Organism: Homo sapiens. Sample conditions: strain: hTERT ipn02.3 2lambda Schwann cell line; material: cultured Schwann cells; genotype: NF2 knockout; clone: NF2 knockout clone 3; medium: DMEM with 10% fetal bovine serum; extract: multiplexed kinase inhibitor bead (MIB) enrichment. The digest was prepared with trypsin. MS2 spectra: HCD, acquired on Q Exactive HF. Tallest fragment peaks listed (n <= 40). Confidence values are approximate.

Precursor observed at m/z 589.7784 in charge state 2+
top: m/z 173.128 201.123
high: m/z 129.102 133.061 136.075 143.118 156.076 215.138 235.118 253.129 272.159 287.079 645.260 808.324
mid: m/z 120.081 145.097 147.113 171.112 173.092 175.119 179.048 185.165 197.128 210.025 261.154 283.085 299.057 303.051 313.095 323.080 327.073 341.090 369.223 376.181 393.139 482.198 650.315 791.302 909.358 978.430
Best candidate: SIAVYYDNPH
How sure: very high, 99%
Theoretical neutral mass: 1177.5404 Da; Error: +1.6 ppm; Intensity explained: 62%; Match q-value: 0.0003; Protein match: Testis-expressed protein 264 (TEX264, Q9Y6I9); Species: Homo sapiens; Observed mass: 1177.542 Da; Residues the ladder does not order: S1-I2, D7-N8
Peak labels: 156.076 y1, 253.129 y2, 482.198 y4, 645.260 y5, 808.324 y6, 978.430 y8, 201.123 b2, 272.159 b3, 235.118 y2-H2O, 791.302 y6-NH3, 173.128 a2, 143.118 internal-AV-CO, 171.112 internal-AV, 393.139 internal-YDN, 136.075 immonium Y